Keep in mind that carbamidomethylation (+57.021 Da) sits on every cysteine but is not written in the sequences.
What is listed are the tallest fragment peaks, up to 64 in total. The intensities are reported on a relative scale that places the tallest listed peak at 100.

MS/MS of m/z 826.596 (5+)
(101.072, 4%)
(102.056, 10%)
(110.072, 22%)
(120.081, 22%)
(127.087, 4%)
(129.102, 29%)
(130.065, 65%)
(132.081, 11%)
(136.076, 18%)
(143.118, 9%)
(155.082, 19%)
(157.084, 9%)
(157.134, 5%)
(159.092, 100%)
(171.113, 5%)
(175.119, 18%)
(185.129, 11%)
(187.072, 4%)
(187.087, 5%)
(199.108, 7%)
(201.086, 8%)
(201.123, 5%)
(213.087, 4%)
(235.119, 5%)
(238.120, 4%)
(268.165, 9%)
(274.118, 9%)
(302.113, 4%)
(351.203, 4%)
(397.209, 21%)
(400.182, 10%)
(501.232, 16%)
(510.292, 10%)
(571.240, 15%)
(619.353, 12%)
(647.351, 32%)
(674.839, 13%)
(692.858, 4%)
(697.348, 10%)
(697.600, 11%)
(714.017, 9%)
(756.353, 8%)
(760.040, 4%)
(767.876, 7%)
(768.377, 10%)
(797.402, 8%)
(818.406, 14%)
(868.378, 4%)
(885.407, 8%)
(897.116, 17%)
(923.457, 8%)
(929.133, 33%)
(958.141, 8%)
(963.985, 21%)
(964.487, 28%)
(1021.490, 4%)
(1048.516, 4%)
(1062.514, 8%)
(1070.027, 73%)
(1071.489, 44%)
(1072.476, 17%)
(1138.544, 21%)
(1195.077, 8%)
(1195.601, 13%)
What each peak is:
159.09 → imm W
1070.03 → y17(2+)
929.13 → y23(3+)
647.35 → internal-PGLELH
964.49 → y15(2+) isotope
110.07 → imm H
120.08 → imm F
963.99 → y15(2+)
397.21 → internal-PGLE
1138.54 → y18(2+)
155.08 → internal-PG
175.12 → y1
136.08 → imm Y
501.23 → b5
818.41 → y13(2+)
674.84 → y11(2+)
102.06 → imm E
768.38 → y12(2+) isotope
510.29 → internal-PGLEL
400.18 → b4
268.17 → internal-PGL
274.12 → internal-WS
885.41 → b9
958.14 → y24(3+)
1195.08 → y19(2+)
756.35 → b8
201.09 → internal-AE
767.88 → y12(2+)
199.11 → b2
171.11 → a2
235.12 → internal-HP
101.07 → imm Q
213.09 → internal-PD
1021.49 → y16(2+)
187.07 → internal-AD
868.38 → b9-17
302.11 → internal-DW
127.09 → internal-PG-28
Top candidate: TPSNTPSAEADWSPGLELHPDYKTWGPEQVCSFLRR
Chance of being right: 0.90
Mods: only the fixed ones; Calculated mass: 4127.9436 Da; Bonds covered: 16 of 35; Organism: Homo sapiens; Order taken from the database: T1-P2, S3-N4, P6-A8, A10-W12, P14-E17, Y22-K23, G26-R35

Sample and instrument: organism=Homo sapiens. Conditions of this sample: material: peripheral blood mononuclear cells; treatment: untreated control; extract: cytoplasmic proteins; method: LC-MS/MS, Q Exactive. Digest: trypsin. The peptide ions were fragmented by HCD.